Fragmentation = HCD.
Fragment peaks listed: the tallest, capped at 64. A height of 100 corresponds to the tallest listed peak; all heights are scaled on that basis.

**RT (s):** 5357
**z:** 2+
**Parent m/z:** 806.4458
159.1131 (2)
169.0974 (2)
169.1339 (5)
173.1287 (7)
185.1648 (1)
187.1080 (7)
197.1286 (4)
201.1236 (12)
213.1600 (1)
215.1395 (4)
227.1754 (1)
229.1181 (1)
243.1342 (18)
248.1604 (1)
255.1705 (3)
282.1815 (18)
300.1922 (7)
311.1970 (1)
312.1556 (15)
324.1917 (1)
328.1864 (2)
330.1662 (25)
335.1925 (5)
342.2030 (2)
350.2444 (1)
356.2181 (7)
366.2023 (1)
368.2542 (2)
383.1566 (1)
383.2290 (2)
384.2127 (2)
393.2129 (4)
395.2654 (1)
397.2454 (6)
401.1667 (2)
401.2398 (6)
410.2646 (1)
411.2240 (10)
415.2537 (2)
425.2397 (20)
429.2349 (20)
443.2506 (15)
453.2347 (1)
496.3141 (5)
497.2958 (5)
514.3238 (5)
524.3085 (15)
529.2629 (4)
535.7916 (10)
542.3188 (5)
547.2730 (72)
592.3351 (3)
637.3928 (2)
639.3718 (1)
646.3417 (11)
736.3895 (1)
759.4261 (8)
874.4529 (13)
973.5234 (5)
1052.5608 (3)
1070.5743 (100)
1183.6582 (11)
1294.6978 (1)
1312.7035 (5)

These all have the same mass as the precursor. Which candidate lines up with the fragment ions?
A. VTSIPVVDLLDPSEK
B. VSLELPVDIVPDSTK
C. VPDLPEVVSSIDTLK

Selected: B, VSLELPVDIVPDSTK. b and y ion matches: 2 for A, 17 for B and 3 for C.

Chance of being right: 99%
Marked peaks:
248.16	y(2)
335.19	y(3)
547.27	y(5)
646.34	y(6)
759.43	y(7)
874.45	y(8)
973.52	y(9)
1070.57	y(10)
535.79	y(10)^2
1183.66	y(11)
592.34	y(11)^2
1312.70	y(12)
187.11	b(2)
300.19	b(3)
429.23	b(4)
542.32	b(5)
639.37	b(6)
529.26	y(5)-H2O
1052.56	y(10)-H2O
1294.70	y(12)-H2O
169.10	b(2)-H2O
282.18	b(3)-H2O
411.22	b(4)-H2O
524.31	b(5)-H2O
159.11	a(2)
401.24	a(4)
514.32	a(5)
169.13	internal PV-CO
173.13	internal SL-CO
185.16	internal IV-CO
197.13	internal PV
201.12	internal SL
213.16	internal IV
215.14	internal LE-CO
229.12	internal DI
243.13	internal LE
312.16	internal PVD
328.19	internal VDI
330.17	internal SLE
356.22	internal LEL
401.17	internal PDST
425.24	internal LPVD
443.25	internal SLEL